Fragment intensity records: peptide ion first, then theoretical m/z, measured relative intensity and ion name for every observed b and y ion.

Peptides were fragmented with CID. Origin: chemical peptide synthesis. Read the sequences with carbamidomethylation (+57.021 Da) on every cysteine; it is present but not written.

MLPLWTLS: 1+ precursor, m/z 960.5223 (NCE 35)
> 342.185 1 = b(3);
> 455.269 3 = b(4);
> 506.261 11 = y(4);
> 641.348 27 = b(5);
> 716.398 98 = y(6);
> 742.396 42 = b(6);
> 829.482 65 = y(7);
> 855.480 100 = b(7)

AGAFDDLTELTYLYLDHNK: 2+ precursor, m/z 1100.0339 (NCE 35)
> 398.215 17 = y(3);
> 462.198 6 = b(5);
> 513.242 29 = y(4);
> 577.225 13 = b(6);
> 583.796 2 = y(9)^2;
> 626.326 34 = y(5);
> 640.338 3 = y(10)^2;
> 690.309 13 = b(7);
> 755.383 9 = y(12)^2;
> 789.389 90 = y(6);
> 791.357 12 = b(8);
> 811.925 8 = y(13)^2;
> 869.438 30 = y(14)^2;
> 902.473 91 = y(7);
> 920.400 20 = b(9);
> 926.952 10 = y(15)^2;
> 969.960 15 = b(17)^2;
> 1000.486 18 = y(16)^2;
> 1026.981 8 = b(18)^2;
> 1033.484 25 = b(10);
> 1036.005 30 = y(17)^2;
> 1064.515 17 = y(18)^2;
> 1065.536 73 = y(8);
> 1134.531 11 = b(11);
> 1166.584 100 = y(9);
> 1279.668 97 = y(10);
> 1297.595 6 = b(12);
> 1408.711 47 = y(11);
> 1410.679 32 = b(13);
> 1509.758 69 = y(12);
> 1573.742 7 = b(14);
> 1622.842 24 = y(13);
> 1686.826 3 = b(15);
> 1737.869 15 = y(14);
> 1801.853 3 = b(16);
> 1852.896 7 = y(15);
> 1938.912 5 = b(17)

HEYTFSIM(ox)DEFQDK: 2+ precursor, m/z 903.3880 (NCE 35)
> 262.140 3 = y(2);
> 267.109 24 = b(2);
> 390.198 6 = y(3);
> 430.172 19 = b(3);
> 513.224 24 = b(8)^2;
> 531.220 15 = b(4);
> 537.267 27 = y(4);
> 570.737 4 = b(9)^2;
> 635.258 2 = b(10)^2;
> 638.282 3 = y(10)^2;
> 666.309 60 = y(5);
> 678.288 36 = b(5);
> 688.806 3 = y(11)^2;
> 765.320 18 = b(6);
> 770.337 4 = y(12)^2;
> 772.822 6 = b(12)^2;
> 781.336 28 = y(6);
> 830.335 4 = b(13)^2;
> 834.859 5 = y(13)^2;
> 878.404 28 = b(7);
> 928.372 40 = y(7);
> 1025.440 16 = b(8);
> 1041.456 24 = y(8);
> 1128.488 87 = y(9);
> 1140.467 51 = b(9);
> 1269.509 22 = b(10);
> 1275.556 50 = y(10);
> 1376.604 57 = y(11);
> 1416.578 13 = b(11);
> 1539.667 100 = y(12);
> 1544.636 12 = b(12);
> 1659.663 20 = b(13);
> 1668.710 15 = y(13)

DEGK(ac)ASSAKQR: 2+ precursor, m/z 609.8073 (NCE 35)
> 175.119 1 = y(1);
> 245.077 16 = b(2);
> 302.098 4 = b(3);
> 303.178 15 = y(2);
> 338.690 11 = y(6)^2;
> 374.209 2 = y(7)^2;
> 431.272 14 = y(3);
> 459.262 9 = y(8)^2;
> 472.204 25 = b(4);
> 487.773 100 = y(9)^2;
> 502.310 12 = y(4);
> 522.751 1 = b(10)^2;
> 543.241 29 = b(5);
> 552.294 80 = y(10)^2;
> 589.342 25 = y(5);
> 630.273 5 = b(6);
> 676.374 62 = y(6);
> 717.305 5 = b(7);
> 747.411 97 = y(7);
> 788.342 4 = b(8);
> 916.437 2 = b(9);
> 917.516 7 = y(8);
> 974.538 19 = y(9);
> 1044.496 12 = b(10)

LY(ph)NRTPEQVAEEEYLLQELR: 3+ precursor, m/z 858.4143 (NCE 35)
> 288.203 8 = y(2);
> 314.136 1 = b(4)^2;
> 329.698 2 = y(5)^2;
> 357.121 4 = b(2);
> 413.186 2 = b(6)^2;
> 417.246 20 = y(3);
> 471.164 2 = b(3);
> 541.737 3 = b(8)^2;
> 545.304 61 = y(4);
> 591.271 8 = b(9)^2;
> 596.814 3 = y(9)^2;
> 626.790 7 = b(10)^2;
> 627.265 5 = b(4);
> 658.388 56 = y(5);
> 661.335 1 = y(10)^2;
> 691.311 16 = b(11)^2;
> 696.854 5 = y(11)^2;
> 728.313 10 = b(5);
> 746.388 5 = y(12)^2;
> 755.832 20 = b(12)^2;
> 771.472 28 = y(6);
> 810.417 12 = y(13)^2;
> 820.354 44 = b(13)^2;
> 825.365 23 = b(6);
> 874.939 2 = y(14)^2;
> 901.885 30 = b(14)^2;
> 923.465 7 = y(15)^2;
> 934.536 29 = y(7);
> 954.408 4 = b(7);
> 958.427 70 = b(15)^2;
> 973.989 4 = y(16)^2;
> 1014.969 84 = b(16)^2;
> 1052.039 1 = y(17)^2;
> 1063.578 14 = y(8);
> 1078.999 56 = b(17)^2;
> 1082.467 7 = b(8);
> 1109.061 6 = y(18)^2;
> 1143.520 41 = b(18)^2;
> 1181.535 5 = b(9);
> 1192.621 9 = y(9);
> 1200.062 100 = b(19)^2;
> 1230.576 3 = y(19)^2;
> 1252.572 3 = b(10);
> 1321.663 8 = y(10);
> 1381.615 4 = b(11);
> 1392.701 8 = y(11);
> 1510.657 3 = b(12);
> 1639.700 1 = b(13)